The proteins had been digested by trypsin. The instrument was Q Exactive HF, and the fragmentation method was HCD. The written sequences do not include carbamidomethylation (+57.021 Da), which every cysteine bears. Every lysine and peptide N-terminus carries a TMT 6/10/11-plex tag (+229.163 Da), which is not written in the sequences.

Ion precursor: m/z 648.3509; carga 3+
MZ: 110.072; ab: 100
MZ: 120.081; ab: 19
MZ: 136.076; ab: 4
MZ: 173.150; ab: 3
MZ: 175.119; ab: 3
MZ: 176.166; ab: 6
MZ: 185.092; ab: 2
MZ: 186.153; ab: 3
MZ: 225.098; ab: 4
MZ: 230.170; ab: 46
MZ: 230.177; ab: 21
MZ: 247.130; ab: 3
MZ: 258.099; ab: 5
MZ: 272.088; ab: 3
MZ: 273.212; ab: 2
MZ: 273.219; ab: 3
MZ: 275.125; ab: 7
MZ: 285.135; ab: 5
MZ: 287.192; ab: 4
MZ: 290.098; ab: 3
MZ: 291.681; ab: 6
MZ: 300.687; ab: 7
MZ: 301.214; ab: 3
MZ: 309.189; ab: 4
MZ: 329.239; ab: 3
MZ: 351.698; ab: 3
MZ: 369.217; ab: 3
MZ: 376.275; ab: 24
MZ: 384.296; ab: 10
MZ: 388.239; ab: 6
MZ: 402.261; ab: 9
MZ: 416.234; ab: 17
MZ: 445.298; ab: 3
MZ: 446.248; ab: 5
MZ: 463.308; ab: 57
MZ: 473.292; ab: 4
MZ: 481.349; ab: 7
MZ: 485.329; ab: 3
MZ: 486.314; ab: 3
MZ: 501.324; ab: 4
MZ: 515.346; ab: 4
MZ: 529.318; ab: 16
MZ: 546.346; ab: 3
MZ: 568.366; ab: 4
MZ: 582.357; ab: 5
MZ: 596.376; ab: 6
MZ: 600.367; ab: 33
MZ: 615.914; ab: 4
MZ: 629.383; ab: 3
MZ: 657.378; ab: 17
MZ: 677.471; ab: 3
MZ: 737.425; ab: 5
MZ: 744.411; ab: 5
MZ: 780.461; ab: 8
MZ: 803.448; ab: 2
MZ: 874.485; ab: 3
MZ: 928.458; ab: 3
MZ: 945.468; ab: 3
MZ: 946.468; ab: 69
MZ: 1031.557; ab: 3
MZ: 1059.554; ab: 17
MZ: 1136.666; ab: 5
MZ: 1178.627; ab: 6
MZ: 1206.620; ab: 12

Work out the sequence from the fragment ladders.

The 3+ precursor at m/z 648.3509 corresponds to a neutral mass of 1942.031 Da.

y series from the C-terminal end, starting value H2O + H+ (19.018):
y1 376.275: +357.257 = K(+229.16)
y2 463.308: +87.033 = S
y3 600.367: +137.059 = H
y4 737.425: +137.058 = H
MH+ exceeds the last y ion by 1205.61, corresponding to a gap (residues unknown)

b series, read from the N-terminus, starting from a proton (1.007):
b1 287.192: +286.185 = G with the terminal +229.16
b2 416.234: +129.042 = E
b3 529.318: +113.084 = L/I
b4 657.378: +128.060 = Q
b5 744.411: +87.033 = S
b7 946.468: +202.057 = a gap that could be D + S
b8 1059.554: +113.086 = L/I
b9 1206.620: +147.066 = F

Reading, N- to C-terminus: GELQS<gap 202.057>LFHHSK (unresolved stretches are given as masses). L is written for L/I.

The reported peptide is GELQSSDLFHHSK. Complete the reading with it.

SD accounts for the 202.057 gap (calc. 202.059).
Peptide mass: 1942.031 Da (calculated).

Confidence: very strong, 99%
Assigned peaks: [(110.072, "imm. H"), (120.081, "imm. F"), (225.098, "internal HS"), (230.170, "intact tag"), (247.130, "internal HH-CO"), (272.088, "internal SSD-H2O"), (275.125, "internal HH"), (285.135, "internal FH"), (287.192, "b1"), (290.098, "internal SSD"), (291.681, "y3-H2O++"), (300.687, "y3++"), (369.217, "y4++"), (376.275, "y1"), (388.239, "a2"), (416.234, "b2"), (445.298, "y2-H2O"), (463.308, "y2"), (501.324, "a3"), (529.318, "b3"), (582.357, "y3-H2O"), (600.367, "y3"), (629.383, "a4"), (657.378, "b4"), (737.425, "y4"), (744.411, "b5"), (928.458, "b7-H2O"), (946.468, "b7"), (1031.557, "a8"), (1059.554, "b8"), (1178.627, "a9"), (1206.620, "b9")]